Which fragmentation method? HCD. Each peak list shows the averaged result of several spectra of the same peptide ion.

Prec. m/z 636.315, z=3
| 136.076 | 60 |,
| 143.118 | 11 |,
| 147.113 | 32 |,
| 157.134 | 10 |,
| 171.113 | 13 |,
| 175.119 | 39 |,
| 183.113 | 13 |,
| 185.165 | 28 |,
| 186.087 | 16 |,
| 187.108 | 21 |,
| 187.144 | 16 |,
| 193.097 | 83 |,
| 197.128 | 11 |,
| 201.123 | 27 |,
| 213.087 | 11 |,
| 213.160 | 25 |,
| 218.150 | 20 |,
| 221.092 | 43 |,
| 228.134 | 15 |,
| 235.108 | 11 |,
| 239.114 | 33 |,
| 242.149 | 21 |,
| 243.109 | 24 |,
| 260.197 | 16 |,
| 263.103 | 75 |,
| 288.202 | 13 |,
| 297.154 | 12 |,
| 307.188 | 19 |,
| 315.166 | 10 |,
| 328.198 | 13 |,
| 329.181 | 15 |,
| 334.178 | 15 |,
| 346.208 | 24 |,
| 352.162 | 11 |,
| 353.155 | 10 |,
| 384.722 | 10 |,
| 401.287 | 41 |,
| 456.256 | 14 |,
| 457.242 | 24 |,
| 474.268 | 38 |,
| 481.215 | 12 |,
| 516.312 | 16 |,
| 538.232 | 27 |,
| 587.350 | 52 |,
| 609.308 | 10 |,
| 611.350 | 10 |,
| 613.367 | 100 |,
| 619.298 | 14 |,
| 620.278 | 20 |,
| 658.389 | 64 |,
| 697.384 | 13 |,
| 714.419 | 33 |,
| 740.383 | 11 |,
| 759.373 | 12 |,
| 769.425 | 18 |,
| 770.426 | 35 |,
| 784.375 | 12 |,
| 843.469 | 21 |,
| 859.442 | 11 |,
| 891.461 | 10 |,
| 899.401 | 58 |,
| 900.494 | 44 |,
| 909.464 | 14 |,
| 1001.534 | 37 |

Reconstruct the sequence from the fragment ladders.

With m/z 636.315 and charge 3+, the precursor has a neutral mass of 1905.923 Da.

y-ion series, C-terminus onward, starting at 19.018 (water plus a proton):
y1 175.119: +156.101 = R
y2 288.202: +113.083 = L/I
y3 401.287: +113.085 = L/I
y4 516.312: +115.025 = D
y5 613.367: +97.055 = P
y6 714.419: +101.052 = T
y7 909.464: +195.045 = Y(+31.99)
MH+ minus the last y ion: 997.47 = a gap of unknown composition

The b series is read from the N-terminus and starts from a proton (1.007):
b2 239.114: +238.107 = a gap (could be H + T, in either order)
b3 353.155: +114.041 = N
b4 481.215: +128.060 = Q
b5 538.232: +57.017 = G
b7 784.375: +246.143 = a gap (could be F + V, in either order)
b8 899.401: +115.026 = D

Between the cleavages of b 899.401 and y 909.464, by the precursor mass: 99.07 = V

What the steps support is [238.107 Da]NQG[246.143 Da]DVY[+31.9898]TPDLLR; they leave the rest open. L is written for L/I.

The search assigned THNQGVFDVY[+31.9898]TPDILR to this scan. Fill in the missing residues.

TH weighs 238.107, for the gap of 238.107.
VF weighs 246.137, for the gap of 246.143.
Calculated mass 1905.922 Da; observed 1905.923 Da.

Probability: 0.99
Explained peaks: y1 = 175.119; y2 = 288.202; y3 = 401.287; y4 = 516.312; y5 = 613.367; y5(2+) = 307.188; y6 = 714.419; y7 = 909.464; b2 = 239.114; b3 = 353.155; b4 = 481.215; b5 = 538.232; b7 = 784.375; b8 = 899.401; y6-NH3 = 697.384; y7-H2O = 891.461; b6-H2O = 619.298; b6-NH3 = 620.278; imm. Y = 136.076